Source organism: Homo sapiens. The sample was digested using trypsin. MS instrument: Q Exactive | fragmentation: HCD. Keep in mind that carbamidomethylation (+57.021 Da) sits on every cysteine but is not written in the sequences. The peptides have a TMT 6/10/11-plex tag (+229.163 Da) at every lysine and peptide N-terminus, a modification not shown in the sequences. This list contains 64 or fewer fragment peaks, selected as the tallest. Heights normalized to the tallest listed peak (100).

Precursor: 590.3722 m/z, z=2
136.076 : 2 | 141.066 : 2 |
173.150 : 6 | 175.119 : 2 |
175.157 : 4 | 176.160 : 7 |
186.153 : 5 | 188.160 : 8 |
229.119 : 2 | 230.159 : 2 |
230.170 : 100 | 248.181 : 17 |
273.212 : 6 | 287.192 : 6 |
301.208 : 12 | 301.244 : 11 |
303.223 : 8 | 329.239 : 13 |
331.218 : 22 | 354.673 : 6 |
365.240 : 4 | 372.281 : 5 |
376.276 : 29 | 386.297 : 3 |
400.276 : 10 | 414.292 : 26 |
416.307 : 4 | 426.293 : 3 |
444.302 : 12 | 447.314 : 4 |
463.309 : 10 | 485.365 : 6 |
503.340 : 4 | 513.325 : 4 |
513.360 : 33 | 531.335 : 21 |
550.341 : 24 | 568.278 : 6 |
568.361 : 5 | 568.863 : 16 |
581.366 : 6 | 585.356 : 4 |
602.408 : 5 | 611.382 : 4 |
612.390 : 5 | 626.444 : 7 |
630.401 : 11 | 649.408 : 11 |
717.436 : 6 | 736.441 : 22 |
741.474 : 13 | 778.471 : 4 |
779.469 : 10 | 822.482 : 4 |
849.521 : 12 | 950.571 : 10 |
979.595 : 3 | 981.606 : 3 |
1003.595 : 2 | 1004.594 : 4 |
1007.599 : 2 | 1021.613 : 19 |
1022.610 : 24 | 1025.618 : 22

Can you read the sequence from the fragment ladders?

Converting the precursor at m/z 590.3722 (2+) to neutral mass gives 1178.730 Da.

y-ion series, C-terminus onward, starting at 19.018 (water plus a proton):
y1 376.276: +357.258 = K(+229.16)
y2 463.309: +87.033 = S
y3 550.341: +87.032 = S
y4 649.408: +99.067 = V
y5 736.441: +87.033 = S
y6 849.521: +113.080 = L/I
Last y -> MH+ (whole peptide): 330.22 = T with the terminal +229.16

The b ions, taken from the N-terminus, build up from a proton (1.007):
b1 331.218: +330.211 = T with the terminal +229.16
b2 444.302: +113.084 = L/I
b3 531.335: +87.033 = S
b4 630.401: +99.066 = V
b5 717.436: +87.035 = S
(MH+ - H2O) less the final b ion: 444.29 = possibly K(+229.16) + S

The peptide TLSVSSK is the match, with a theoretical mass of 1178.728 Da. The ladders do not distinguish L from I.

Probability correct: 99%
Fragment annotation: whole tag = 230.17 | a1 = 303.22 | b1 = 331.22 | y1 = 376.28 | a2 = 416.31 | b2-H2O = 426.29 | b2 = 444.30 | y2 = 463.31 | a3 = 503.34 | b3-H2O = 513.33 | b3 = 531.34 | y3 = 550.34 | prec-H2O(2+) = 581.37 | a4 = 602.41 | b4-H2O = 612.39 | b4 = 630.40 | y4 = 649.41 | b5 = 717.44 | y5 = 736.44 | y6 = 849.52